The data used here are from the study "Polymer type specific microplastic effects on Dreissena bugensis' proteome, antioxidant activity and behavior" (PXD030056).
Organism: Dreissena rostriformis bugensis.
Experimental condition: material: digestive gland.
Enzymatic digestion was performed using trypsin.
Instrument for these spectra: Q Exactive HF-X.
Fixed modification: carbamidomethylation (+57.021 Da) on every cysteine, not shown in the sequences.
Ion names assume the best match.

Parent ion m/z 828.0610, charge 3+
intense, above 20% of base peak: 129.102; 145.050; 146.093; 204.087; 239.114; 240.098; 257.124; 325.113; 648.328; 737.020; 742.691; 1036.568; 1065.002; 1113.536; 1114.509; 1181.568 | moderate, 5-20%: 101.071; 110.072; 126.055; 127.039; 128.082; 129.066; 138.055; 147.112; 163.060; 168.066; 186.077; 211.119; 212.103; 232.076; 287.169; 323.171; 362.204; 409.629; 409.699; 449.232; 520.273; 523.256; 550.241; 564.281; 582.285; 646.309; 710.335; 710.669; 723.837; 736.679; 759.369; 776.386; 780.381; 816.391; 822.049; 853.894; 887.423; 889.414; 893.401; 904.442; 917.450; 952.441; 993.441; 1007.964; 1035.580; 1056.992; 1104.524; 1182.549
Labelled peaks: 147.112 y1 | 362.204 y3 | 449.232 y4 | 520.273 y5 | 648.328 y7 | 776.386 y8 | 904.442 y9 | 1181.568 y12 | 723.837 y14²⁺ | 952.441 y19²⁺ | 1065.002 y21²⁺ | 710.335 y21³⁺ | 1113.536 y22²⁺ | 742.691 y22³⁺ | 257.124 b2 | 853.894 b16²⁺ | 129.102 y1-H2O | 759.369 y8-NH3 | 887.423 y9-NH3 | 646.309 y13-H2O²⁺ | 893.401 y18-NH3²⁺ | 1007.964 y20-NH3²⁺ | 239.114 b2-H2O | 240.098 b2-NH3 | 917.450 b9-H2O | 101.071 a1 | 822.049 precursor-H2O³⁺ | 129.066 int. GA | 323.171 int. QPP | 582.285 int. PPQTGT | 110.072 imm(H) | 710.669 y21³⁺ isotope
Matches:
- QQPPQTGTPTHQGGYQQGAASSQK | 99%
Elemental formula: C103H160N34O38; Error: -0.8 ppm; Cleavages seen: 12 of 23; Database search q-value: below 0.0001; Protein match: PB1 domain-containing protein (DPMN_051211, A0A9D4CJ14); Neutral mass: 2481.161 Da; Residues the ladder does not order: P4-Q5, T6-T10, H11-Q12, G13-Y15, G18-A19, S22-Q23